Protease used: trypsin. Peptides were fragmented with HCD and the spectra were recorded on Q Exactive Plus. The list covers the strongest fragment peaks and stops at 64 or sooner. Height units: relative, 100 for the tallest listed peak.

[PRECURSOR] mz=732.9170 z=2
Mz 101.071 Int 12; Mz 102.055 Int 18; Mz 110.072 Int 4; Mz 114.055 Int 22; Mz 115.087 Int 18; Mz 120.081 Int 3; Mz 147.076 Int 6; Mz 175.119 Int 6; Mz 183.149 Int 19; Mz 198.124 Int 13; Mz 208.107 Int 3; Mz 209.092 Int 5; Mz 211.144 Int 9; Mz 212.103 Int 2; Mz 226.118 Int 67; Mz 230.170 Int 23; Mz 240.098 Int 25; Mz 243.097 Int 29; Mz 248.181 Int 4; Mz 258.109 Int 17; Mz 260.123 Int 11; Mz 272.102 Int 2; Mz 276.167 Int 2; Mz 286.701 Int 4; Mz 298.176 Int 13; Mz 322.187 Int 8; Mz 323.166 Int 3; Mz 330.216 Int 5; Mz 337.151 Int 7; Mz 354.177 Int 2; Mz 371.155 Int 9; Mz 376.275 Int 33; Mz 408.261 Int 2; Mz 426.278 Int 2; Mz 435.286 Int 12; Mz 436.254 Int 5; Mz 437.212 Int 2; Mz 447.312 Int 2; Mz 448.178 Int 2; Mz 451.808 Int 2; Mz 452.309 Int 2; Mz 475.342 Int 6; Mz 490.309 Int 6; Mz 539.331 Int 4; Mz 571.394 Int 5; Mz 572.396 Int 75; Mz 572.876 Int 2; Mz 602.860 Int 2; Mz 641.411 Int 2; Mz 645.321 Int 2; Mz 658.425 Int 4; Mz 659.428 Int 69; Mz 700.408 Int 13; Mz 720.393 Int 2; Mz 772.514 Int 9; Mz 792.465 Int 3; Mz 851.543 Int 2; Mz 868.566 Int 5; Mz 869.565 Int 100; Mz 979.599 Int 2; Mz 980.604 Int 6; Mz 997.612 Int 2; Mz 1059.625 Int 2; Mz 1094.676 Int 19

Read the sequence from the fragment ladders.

The precursor is at m/z 732.9170, its charge is 2+, and its neutral mass is 1463.819 Da.

y series, read from the C-terminus, starting from water plus a proton (19.018):
y1 376.275: +357.257 = K(+229.16)
y2 475.342: +99.067 = V
y3 572.396: +97.054 = P
y4 659.428: +87.032 = S
y5 772.514: +113.086 = L/I
y6 869.565: +97.051 = P
y8 1094.676: +225.111 = a gap consistent with P + Q
From the final y ion to the whole peptide (MH+): 370.15 = residues not identified by this step

The b ions, taken from the N-terminus, build up from a proton (1.007):
b1 114.055: +113.048 = A with the terminal +42.01
b2 243.097: +129.042 = E
b3 371.155: +128.058 = Q

Reading, N- to C-terminus: (+42.01)-AEQ{225.111}PLSPVK(+229.16) (unresolved stretches are given as masses). Mass does not tell L from I, so L stands for either.

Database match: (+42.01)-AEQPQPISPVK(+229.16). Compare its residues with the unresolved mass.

225.111 = PQ (calculated 225.111)
Its calculated mass is 1463.819 Da, and the precursor gives 1463.819.

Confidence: firm
Annotated peaks: immonium Q 101.071, immonium E 102.055, b1+ 114.055, int. PI-CO 183.149, int. QP-CO 198.124, int. PI 211.144, int. QP 226.118, cleaved tag 230.170, int. EQ-H2O 240.098, b2+ 243.097, int. EQ 258.109, int. PIS 298.176, int. QPQ 354.177, b3+ 371.155, y1+ 376.275, y6-H2O++ 426.278, y6++ 435.286, int. PQPI 436.254, y2+ 475.342, y7-H2O++ 490.309, y8-NH3++ 539.331, y3+ 572.396, y9-H2O++ 602.860, y4-H2O+ 641.411, y4+ 659.428, y5+ 772.514, y6+ 869.565, y7-NH3+ 980.604, y8+ 1094.676